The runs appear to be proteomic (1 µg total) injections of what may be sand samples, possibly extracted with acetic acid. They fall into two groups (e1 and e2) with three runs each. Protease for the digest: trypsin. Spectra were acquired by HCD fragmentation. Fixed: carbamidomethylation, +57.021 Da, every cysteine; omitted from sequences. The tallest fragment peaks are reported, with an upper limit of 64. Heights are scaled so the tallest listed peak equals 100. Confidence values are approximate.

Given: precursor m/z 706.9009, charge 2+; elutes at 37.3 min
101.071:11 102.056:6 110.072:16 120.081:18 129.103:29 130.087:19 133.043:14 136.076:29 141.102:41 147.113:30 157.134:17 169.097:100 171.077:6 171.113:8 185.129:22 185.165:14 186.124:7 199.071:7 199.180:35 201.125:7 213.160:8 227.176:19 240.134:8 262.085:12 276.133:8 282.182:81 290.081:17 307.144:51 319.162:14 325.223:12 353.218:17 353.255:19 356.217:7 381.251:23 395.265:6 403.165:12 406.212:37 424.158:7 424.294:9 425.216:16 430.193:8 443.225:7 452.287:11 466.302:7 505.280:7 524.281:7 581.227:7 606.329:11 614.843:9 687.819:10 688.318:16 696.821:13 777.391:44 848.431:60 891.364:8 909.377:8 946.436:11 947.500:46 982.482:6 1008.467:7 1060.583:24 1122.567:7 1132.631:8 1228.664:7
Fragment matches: 147.11: y1; 307.14: y2; 406.21: y3; 505.28: y4; 606.33: y5; 777.39: y7; 848.43: y8; 947.50: y9; 1060.58: y10; 1228.66: y12; 614.84: y12^2; 185.13: b2; 282.18: b3; 353.22: b4; 466.30: b5; 129.10: y1-H2O; 130.09: y1-NH3; 157.13: a2; 325.22: a4; 141.10: AP-CO internal; 169.10: AP internal; 171.11: VA internal; 185.17: LV-CO internal; 201.13: TV internal; 213.16: LV internal; 240.13: APA internal; 381.25: PALV internal; 452.29: PALVA internal; 133.04: imm(C(cam))
Peptide matches:
#1 LAPALVAGNTVVCK (confidence 0.99)
Chemical formula: C62H109N17O18S; Error: +1.1 ppm; Explained intensity: 65%; Residues the ladder does not order: L1-A2, G8-N9